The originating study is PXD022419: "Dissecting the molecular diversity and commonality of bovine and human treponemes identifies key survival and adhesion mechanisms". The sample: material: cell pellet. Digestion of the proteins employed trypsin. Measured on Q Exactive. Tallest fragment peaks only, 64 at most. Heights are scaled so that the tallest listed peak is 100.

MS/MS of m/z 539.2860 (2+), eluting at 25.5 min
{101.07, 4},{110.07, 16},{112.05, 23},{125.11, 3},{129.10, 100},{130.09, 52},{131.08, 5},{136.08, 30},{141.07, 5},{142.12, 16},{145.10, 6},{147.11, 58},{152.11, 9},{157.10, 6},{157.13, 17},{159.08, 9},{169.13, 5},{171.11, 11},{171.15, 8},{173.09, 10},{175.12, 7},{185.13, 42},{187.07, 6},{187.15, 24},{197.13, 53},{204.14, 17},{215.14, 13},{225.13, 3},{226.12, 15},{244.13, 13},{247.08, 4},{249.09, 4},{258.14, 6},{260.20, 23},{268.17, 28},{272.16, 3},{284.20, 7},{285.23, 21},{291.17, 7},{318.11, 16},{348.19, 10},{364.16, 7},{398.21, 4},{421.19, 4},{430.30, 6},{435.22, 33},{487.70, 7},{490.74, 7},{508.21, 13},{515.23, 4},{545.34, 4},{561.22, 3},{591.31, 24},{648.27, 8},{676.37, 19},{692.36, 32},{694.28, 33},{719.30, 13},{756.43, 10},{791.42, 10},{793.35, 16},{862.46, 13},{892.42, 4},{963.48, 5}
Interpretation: ASDKMDAVLK, 99%
Modified residues: none
Chemical formula: C45H80N12O16S
Intensity explained: 33%
Bond coverage: 7 of 9
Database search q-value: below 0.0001
Source protein: Oxaloacetate decarboxylase alpha subunit (HMPREF9195_00923, A0AA87TF37)
Residues: 314-323
Precursor neutral mass: 1076.557 Da
Order not shown by the fragments: A1-S2, D3-K4
Marked peaks: 129.10 y(1)-H2O | 130.09 y(1)-NH3 | 131.08 a(2) | 141.07 b(2)-H2O | 147.11 y(1) | 159.08 b(2) | 260.20 y(2) | 284.20 int. AVL | 318.11 int. MDA | 430.30 y(4) | 515.23 b(5)-H2O | 545.34 y(5) | 648.27 b(6) | 676.37 y(6) | 719.30 b(7)
Probable co-eluting peptide: LTAVTGVSGSGK, 2+, precursor 538.80. Ions: 204.14 y(2) | 215.14 b(2) | 291.17 y(3) | 348.19 y(4) | 435.22 y(5) | 591.31 y(7) | 692.36 y(8) | 862.46 y(10)